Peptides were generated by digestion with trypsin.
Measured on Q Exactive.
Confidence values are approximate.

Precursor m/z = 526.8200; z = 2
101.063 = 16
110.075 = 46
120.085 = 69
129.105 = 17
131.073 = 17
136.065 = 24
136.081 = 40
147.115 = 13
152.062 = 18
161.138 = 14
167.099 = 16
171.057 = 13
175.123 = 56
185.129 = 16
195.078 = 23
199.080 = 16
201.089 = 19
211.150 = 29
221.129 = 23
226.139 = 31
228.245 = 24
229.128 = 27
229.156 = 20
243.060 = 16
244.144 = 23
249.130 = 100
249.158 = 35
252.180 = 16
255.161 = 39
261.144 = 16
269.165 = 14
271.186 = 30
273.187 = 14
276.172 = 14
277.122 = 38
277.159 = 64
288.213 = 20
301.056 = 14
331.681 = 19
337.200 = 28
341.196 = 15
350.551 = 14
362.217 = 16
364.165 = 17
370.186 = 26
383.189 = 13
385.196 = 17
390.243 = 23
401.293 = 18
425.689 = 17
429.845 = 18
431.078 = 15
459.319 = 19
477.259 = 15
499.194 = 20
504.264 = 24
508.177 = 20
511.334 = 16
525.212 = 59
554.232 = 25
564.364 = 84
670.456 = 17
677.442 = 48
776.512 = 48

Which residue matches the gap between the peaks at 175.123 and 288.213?
The difference is 113.090, which corresponds to leucine or isoleucine (L/I), residue mass 113.084.

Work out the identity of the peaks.
175.123 is y_1 +R, 288.213 is y_2 +L, 401.293 is y_3 +L, 564.364 is y_4 +Y, 677.442 is y_5 +I, 776.512 is y_6 +V, 277.122 is b_2 +FE, 271.186 is y_2-17, 120.085 is a_1, 249.130 is a_2, 390.243 is internal IYL

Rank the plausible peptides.
FEVIYLLR (confidence 99%)

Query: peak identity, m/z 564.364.
The identity of the m/z 564.364 peak is y_4: the last 4 residues (YLLR), charge 1+.